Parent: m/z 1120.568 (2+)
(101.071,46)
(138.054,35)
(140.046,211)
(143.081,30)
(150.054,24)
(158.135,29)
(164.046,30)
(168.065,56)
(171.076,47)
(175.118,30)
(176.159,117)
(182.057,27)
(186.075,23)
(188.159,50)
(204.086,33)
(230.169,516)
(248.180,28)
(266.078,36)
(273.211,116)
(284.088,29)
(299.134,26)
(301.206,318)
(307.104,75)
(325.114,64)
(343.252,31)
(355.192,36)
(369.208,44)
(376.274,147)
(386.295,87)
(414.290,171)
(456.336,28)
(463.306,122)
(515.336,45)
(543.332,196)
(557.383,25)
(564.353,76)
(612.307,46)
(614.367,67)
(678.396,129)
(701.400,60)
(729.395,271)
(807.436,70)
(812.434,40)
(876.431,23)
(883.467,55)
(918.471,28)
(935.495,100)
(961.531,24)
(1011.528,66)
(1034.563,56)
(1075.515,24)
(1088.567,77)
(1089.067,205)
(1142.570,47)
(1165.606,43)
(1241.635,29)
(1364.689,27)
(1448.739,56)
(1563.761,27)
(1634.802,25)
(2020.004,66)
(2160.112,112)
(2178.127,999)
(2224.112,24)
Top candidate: [TMT6plex]-AIEADM[Oxidation]AQMVQENTSK[TMT6plex] - confident
Modifications: a TMT 6/10/11-plex tag on the N-terminus, oxidation on M6 and a TMT 6/10/11-plex tag on K16
Formula: C87[13C]8H160N22[15N]2O33S2
Calculated mass: 2239.1230 Da
Explained intensity: 53%
Backbone bonds with an ion: 14 of 15
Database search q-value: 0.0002
Identified fragments: {"imm. Q": 101.071, "cleaved tag": 230.169, "a1": 273.211, "b1": 301.206, "y1": 376.274, "a2": 386.295, "b2": 414.290, "y2": 463.306, "a3": 515.336, "b3": 543.332, "y3": 564.353, "b4": 614.367, "y4": 678.396, "a5": 701.400, "b5": 729.395, "y5": 807.436, "b6-64": 812.434, "b6": 876.431, "b7-64": 883.467, "y6-17": 918.471, "y6": 935.495, "b8-64": 1011.528, "y7": 1034.563, "b8": 1075.515, "precursor-64(2+)": 1088.567, "b9-64": 1142.570, "y8": 1165.606, "b10-64": 1241.635, "y10": 1364.689}

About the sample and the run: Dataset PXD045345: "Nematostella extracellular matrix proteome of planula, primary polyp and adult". Sample origin: Nematostella vectensis. Experimental condition: material: decellularized mesoglea (extracellular matrix). The proteins were cleaved with trypsin. Data were collected on Q Exactive.